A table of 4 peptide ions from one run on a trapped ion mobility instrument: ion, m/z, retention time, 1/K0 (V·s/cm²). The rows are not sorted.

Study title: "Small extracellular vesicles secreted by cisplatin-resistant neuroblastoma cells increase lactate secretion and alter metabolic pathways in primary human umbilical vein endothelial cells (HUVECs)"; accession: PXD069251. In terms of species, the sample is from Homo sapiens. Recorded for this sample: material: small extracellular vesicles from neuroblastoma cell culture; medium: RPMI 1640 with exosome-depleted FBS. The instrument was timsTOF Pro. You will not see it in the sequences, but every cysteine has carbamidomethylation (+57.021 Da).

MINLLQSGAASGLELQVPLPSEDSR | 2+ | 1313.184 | 50.8 min | 1.354
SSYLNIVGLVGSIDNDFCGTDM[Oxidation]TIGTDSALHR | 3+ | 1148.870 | 57.3 min | 1.084
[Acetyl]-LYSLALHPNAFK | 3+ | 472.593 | 40.3 min | 0.815
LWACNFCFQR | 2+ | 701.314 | 37.0 min | 0.975